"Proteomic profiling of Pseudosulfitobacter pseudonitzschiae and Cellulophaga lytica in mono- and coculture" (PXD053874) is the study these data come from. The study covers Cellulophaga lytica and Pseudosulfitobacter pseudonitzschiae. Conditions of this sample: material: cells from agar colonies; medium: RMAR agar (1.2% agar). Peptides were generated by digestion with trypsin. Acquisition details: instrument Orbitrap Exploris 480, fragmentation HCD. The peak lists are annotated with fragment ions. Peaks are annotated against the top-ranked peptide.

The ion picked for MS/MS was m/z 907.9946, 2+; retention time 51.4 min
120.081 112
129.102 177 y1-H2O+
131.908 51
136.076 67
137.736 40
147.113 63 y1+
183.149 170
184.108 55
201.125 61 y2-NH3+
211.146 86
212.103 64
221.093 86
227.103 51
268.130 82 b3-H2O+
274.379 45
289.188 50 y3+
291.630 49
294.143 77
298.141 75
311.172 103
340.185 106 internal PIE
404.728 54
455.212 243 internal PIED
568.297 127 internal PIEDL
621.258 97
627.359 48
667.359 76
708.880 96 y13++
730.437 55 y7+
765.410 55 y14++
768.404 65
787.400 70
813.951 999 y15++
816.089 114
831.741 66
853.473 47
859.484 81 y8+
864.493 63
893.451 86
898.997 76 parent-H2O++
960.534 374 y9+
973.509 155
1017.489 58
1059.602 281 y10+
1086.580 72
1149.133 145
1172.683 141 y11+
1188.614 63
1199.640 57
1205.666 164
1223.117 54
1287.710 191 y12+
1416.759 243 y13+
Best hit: STPIEDLVTEAEKLAAK, 0.99
Molecular formula: C79H135N19O29
Error: +4.0 ppm
Matched intensity: 57%
Bond coverage: 11 of 16
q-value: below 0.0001
Taxon: Cellulophaga lytica